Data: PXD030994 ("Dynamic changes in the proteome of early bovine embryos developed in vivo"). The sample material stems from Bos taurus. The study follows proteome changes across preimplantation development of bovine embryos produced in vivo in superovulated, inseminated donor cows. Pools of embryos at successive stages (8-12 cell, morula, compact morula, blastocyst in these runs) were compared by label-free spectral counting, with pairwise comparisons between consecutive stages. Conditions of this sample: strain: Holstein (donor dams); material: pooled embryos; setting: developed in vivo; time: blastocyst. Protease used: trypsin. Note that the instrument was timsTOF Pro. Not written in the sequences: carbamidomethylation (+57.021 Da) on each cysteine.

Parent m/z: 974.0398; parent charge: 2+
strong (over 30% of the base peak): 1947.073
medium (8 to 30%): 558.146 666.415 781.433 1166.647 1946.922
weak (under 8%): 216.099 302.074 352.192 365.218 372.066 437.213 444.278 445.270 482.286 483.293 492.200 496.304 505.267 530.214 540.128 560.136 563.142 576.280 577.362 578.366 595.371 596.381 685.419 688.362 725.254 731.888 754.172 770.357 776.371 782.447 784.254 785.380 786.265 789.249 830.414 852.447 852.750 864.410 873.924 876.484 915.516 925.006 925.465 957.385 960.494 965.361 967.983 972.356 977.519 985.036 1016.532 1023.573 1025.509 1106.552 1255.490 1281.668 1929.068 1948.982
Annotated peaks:
mz,ion
444.278,y4
482.286,b5
577.362,b6-H2O
595.371,b6
666.415,b7
685.419,y6
781.433,b8
1166.647,y10
1281.668,y11
1947.073,precursor
Shortlist:
  VPLATIADPQQQQLSPLK | 0.90
PTMs: none
Formula: C87H147N23O27
Monoisotopic mass: 1946.0837 Da
Intensity explained: 55%
Bond coverage: 6 of 17
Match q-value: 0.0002
Protein's organism: Bos taurus
Measured neutral mass: 1946.065 Da
Residues the ladder does not order: V1-T5, P9-Q12, Q13-L14, S15-K18